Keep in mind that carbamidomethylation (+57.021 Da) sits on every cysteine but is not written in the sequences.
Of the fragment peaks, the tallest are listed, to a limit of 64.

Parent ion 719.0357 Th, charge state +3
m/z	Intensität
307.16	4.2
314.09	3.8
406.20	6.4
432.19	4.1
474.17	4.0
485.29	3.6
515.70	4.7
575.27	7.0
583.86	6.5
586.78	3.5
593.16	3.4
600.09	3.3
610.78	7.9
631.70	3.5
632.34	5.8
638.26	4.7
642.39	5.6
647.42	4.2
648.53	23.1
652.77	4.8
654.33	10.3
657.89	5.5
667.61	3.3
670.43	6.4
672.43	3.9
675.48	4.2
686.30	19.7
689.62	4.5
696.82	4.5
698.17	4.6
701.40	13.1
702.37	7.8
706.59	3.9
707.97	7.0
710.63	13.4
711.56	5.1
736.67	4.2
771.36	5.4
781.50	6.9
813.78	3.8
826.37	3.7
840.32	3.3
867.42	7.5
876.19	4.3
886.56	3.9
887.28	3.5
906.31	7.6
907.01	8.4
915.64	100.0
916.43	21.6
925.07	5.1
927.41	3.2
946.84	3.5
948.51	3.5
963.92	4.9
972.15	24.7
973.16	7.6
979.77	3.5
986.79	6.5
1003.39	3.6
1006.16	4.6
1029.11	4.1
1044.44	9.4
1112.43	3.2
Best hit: VLLPSKDVMQGTDEHVVCK
ID confidence: very strong
Modifications: only the fixed ones
Error: +1.8 ppm
Explained intensity: 40%
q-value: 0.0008
Protein match: Immunoglobulin heavy constant mu (IGHM, P01871)
Protein positions: 71-89
Measured neutral mass: 2154.085 Da
Cleavage: one end was not made by the enzyme
Annotated peaks:
y2	307.16
y3	406.20
y10^2+	586.78
y5	642.39
y17^3+	648.53
y18^3+	686.30
y6	771.36
y16^2+	915.64
y17^2+	972.15
y9	1044.44

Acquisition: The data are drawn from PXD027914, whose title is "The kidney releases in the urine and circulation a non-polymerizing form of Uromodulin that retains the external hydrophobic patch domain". Taxon: Homo sapiens. Conditions of this sample: method: Orbitrap Fusion Lumos, trypsin digest, CID. Enzyme: trypsin. Fragmentation was carried out by CID. Fragments were measured at unit resolution, so match them within 0.5 m/z.